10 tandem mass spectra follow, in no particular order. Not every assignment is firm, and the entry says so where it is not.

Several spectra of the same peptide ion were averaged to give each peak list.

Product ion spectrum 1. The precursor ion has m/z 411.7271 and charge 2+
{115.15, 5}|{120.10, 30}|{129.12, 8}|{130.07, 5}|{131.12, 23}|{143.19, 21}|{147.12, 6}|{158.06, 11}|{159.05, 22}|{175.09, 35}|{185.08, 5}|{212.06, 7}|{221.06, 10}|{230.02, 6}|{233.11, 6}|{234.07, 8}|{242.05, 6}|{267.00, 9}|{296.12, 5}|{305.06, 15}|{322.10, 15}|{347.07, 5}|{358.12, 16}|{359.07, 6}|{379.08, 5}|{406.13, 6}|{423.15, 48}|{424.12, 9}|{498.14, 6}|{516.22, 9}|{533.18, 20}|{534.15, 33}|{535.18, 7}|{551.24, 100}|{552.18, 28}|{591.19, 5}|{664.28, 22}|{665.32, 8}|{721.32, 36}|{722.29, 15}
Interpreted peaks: imm F at 120.10 | a2 at 131.12 | y1-NH3 at 158.06 | b2 at 159.05 | y1 at 175.09 | y2-NH3 at 305.06 | y2 at 322.10 | y3-NH3 at 406.13 | y3 at 423.15 | y3 isotope at 424.12 | y4-H2O at 533.18 | y4-NH3 at 534.15 | y4-NH3 isotope at 535.18 | y4 at 551.24 | y4 isotope at 552.18 | y5 at 664.28 | y5 isotope at 665.32 | y6 at 721.32 | y6 isotope at 722.29
Possible sequences:
1. TGIQTFR (99%)

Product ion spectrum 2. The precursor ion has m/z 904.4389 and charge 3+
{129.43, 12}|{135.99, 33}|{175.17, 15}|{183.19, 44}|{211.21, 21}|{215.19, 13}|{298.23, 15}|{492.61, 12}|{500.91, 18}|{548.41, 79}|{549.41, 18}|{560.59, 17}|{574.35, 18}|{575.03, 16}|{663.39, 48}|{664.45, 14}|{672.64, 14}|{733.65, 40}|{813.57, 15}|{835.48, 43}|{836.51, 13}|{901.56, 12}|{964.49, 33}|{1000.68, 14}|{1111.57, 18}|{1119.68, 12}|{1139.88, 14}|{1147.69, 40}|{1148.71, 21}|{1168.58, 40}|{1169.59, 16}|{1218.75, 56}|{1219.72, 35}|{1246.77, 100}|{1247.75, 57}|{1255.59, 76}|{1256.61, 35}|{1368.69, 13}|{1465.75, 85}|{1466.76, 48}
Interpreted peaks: imm Y at 135.99 | y1 at 175.17 | b9++ at 500.91 | y4 at 548.41 | y4 isotope at 549.41 | b10++ at 574.35 | y5 at 663.39 | y5 isotope at 664.45 | b12++ at 672.64 | y13++ at 733.65 | y7 at 835.48 | y7 isotope at 836.51 | a8 at 901.56 | y8 at 964.49 | b9 at 1000.68 | y9 at 1111.57 | a10 at 1119.68 | b10 at 1147.69 | b10 isotope at 1148.71 | y10 at 1168.58 | y10 isotope at 1169.59 | a11 at 1218.75 | b11 at 1246.77 | b11 isotope at 1247.75 | y11 at 1255.59 | y11 isotope at 1256.61 | y12 at 1368.69 | y13 at 1465.75 | y13 isotope at 1466.76
Possible sequences:
1. [+42.0106]-VGYNPDKIAFVPISGFEGDN[+0.9840]MIER (80%)
2. VGYNPDK[+42.0106]IAFVPISGFEGDN[+0.9840]MIER (20%)
The fragments leave the site open.

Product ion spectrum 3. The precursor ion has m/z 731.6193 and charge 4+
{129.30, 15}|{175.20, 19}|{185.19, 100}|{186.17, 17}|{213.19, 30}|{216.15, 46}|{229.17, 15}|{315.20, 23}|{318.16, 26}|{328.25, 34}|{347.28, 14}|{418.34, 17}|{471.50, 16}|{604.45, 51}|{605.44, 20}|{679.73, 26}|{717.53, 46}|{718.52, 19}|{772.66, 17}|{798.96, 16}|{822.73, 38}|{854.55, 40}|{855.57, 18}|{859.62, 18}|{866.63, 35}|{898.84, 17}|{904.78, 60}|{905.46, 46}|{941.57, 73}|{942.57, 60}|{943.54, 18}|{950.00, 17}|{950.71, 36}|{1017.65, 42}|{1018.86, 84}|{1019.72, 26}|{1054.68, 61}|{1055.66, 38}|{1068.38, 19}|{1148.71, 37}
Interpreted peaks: y1 at 175.20 | a2 at 185.19 | b2 at 213.19 | y2-NH3 at 229.17 | b3 at 328.25 | y3 at 347.28 | y4 at 418.34 | y8++ at 471.50 | y5 at 604.45 | y5 isotope at 605.44 | y20+++ at 679.73 | y6 at 717.53 | y6 isotope at 718.52 | y14++ at 772.66 | y23+++ at 798.96 | y7 at 854.55 | y7 isotope at 855.57 | y26+++ at 904.78 | y8 at 941.57 | y19++ at 950.00 | y20++ at 1018.86 | y9 at 1054.68 | y9 isotope at 1055.66 | y21++ at 1068.38
Possible sequences:
1. VLDMAMQVHGAAGVSSDTVLSHLWATAR (99%)

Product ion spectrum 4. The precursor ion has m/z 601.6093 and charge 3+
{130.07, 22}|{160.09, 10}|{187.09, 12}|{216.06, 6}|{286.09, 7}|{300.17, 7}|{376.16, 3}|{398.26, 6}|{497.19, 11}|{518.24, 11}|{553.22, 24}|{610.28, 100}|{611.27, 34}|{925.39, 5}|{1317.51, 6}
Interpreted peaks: y2-NH3 at 286.09 | b3 at 300.17 | y4 at 553.22 | y5 at 610.28 | y5 isotope at 611.27 | y7 at 925.39 | y10 at 1317.51
Possible sequences:
1. VISWYDNEWGYSQR (90%)
Protein match: Glyceraldehyde-3-phosphate dehydrogenase A, chloroplastic (GAPA, P09315) | Residues: 377-390

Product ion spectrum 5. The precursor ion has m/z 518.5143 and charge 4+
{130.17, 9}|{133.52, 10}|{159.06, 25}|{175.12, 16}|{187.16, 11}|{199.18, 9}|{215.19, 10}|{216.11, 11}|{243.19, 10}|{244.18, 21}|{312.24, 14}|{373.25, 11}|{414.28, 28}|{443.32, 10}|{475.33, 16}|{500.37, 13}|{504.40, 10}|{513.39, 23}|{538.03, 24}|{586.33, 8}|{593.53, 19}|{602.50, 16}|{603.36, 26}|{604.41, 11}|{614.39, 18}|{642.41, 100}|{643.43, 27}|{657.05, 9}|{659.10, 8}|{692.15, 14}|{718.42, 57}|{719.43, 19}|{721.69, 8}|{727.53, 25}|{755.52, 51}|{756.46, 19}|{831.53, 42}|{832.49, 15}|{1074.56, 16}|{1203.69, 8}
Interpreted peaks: imm W at 159.06 | y1 at 175.12 | y2 at 312.24 | b3 at 414.28 | y3 at 475.33 | b4 at 513.39 | y8++ at 538.03 | y4-NH3 at 586.33 | y9-H2O++ at 593.53 | y9++ at 602.50 | y4 at 603.36 | y4 isotope at 604.41 | a5 at 614.39 | b5 at 642.41 | b5 isotope at 643.43 | y10++ at 659.10 | y5 at 718.42 | y5 isotope at 719.43 | a6 at 727.53 | b6 at 755.52 | b6 isotope at 756.46 | y6 at 831.53 | y6 isotope at 832.49 | y8 at 1074.56 | y9 at 1203.69
Possible sequences:
1. RQEVEIIEGWIDQYHR (99%)

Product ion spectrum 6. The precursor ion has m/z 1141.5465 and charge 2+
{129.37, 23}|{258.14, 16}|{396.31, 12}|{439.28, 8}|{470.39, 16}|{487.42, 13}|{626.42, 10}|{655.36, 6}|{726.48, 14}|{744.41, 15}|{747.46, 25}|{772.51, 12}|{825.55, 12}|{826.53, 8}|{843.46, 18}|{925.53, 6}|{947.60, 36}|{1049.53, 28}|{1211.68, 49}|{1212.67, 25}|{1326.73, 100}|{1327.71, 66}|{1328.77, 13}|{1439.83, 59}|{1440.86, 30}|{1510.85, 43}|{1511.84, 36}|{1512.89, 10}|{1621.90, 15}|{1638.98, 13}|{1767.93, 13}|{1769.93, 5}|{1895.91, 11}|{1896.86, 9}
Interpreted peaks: y1-H2O at 129.37 | a6 at 487.42 | b7-H2O at 626.42 | a8 at 744.41 | y7 at 747.46 | b8 at 772.51 | b9-H2O at 825.55 | b9 at 843.46 | y9 at 947.60 | y11 at 1211.68 | y11 isotope at 1212.67 | y12 at 1326.73 | y12 isotope at 1327.71 | y13 at 1439.83 | y13 isotope at 1440.86 | y14 at 1510.85 | y14 isotope at 1511.84 | y15-NH3 at 1621.90 | y15 at 1638.98 | y16 at 1767.93 | y18 at 1895.91 | y18 isotope at 1896.86
Possible sequences:
1. VMGVGAEQAIDYTAEDTEAAIK (90%)

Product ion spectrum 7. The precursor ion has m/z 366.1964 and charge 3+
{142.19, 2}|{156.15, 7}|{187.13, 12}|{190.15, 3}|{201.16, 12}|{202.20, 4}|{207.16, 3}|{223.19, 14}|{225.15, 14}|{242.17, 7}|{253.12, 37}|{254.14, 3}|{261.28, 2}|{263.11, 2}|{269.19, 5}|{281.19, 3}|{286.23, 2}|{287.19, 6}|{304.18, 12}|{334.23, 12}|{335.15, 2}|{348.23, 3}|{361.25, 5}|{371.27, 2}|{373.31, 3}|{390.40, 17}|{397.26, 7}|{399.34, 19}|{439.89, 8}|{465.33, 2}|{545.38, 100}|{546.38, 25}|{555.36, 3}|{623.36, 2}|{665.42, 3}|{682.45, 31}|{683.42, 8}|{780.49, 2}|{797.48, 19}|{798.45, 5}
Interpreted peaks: b2 at 201.16 | y2-H2O at 286.23 | y2-NH3 at 287.19 | y2 at 304.18 | y6-H2O++ at 390.40 | y6++ at 399.34 | y7-H2O++ at 439.89 | y4 at 545.38 | y4 isotope at 546.38 | b6 at 665.42 | y5 at 682.45 | y5 isotope at 683.42 | y6 at 797.48 | y6 isotope at 798.45
Possible sequences:
1. SLVDHLQER (99%)

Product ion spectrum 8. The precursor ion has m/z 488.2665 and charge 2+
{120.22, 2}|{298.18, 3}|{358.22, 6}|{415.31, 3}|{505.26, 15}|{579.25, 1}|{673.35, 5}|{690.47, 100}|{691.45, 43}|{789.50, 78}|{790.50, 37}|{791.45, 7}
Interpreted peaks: y3-NH3 at 358.22 | y5-NH3 at 673.35 | y5 at 690.47 | y5 isotope at 691.45 | y6 at 789.50 | y6 isotope at 790.50
Possible sequences:
1. SVVWESLR (90%)

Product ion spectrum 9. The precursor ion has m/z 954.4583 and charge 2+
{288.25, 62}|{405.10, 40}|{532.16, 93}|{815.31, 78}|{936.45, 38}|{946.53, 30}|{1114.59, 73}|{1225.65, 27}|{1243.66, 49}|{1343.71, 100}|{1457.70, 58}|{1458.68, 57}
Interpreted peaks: b3 at 288.25 | y6 at 532.16 | y13-NH3 at 1225.65 | y14 at 1343.71 | y15 at 1457.70 | y15 isotope at 1458.68
Possible sequences:
1. SVTYNTEADLNPAGAAGTR (60%)
2. anything else (40%)

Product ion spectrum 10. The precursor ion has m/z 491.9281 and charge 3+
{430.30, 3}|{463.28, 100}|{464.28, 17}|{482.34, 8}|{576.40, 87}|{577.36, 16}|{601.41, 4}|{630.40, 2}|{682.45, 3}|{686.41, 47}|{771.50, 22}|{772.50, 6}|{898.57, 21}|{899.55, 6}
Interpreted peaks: y5 at 463.28 | b5 at 482.34 | y6 at 576.40 | y6 isotope at 577.36 | a6 at 601.41 | b7 at 686.41 | y8-NH3 or a8 at 771.50 | b9 at 898.57 | b9 isotope at 899.55
Possible sequences:
1. TSHVGFGLVLGSDGK (90%)

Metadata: Material from Zea mays was analysed. Method used for fragmentation: HCD. Fragment masses are of low resolution, good to about 0.5 m/z.